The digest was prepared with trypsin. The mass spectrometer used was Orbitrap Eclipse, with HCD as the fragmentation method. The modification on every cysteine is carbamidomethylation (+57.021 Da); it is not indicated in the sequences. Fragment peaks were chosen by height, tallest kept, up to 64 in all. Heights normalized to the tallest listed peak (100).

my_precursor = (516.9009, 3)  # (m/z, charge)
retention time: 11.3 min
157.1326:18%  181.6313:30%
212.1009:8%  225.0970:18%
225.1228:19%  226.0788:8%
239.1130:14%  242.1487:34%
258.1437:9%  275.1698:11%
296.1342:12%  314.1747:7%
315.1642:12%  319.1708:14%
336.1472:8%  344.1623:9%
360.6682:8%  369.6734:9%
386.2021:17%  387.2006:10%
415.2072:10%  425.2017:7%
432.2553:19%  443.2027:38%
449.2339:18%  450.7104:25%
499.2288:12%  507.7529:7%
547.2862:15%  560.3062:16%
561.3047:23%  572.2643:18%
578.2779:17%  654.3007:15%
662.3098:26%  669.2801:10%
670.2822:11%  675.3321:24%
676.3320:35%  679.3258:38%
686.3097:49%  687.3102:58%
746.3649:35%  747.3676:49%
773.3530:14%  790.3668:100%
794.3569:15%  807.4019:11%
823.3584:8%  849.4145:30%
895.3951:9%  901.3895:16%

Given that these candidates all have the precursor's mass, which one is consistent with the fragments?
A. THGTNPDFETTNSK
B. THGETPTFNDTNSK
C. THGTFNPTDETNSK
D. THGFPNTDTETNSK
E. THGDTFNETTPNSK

D = THGFPNTDTETNSK. b and y ions matched to peaks: 5 for A, 4 for B, 6 for C, 10 for D and 2 for E.

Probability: 0.99
Marked peaks: 225.12 = y4 2+; 239.11 = b2; 296.13 = b3; 415.21 = a4; 443.20 = b4; 449.23 = y4; 578.28 = y5; 654.30 = b6; 679.33 = y6; 794.36 = y7; 895.40 = y8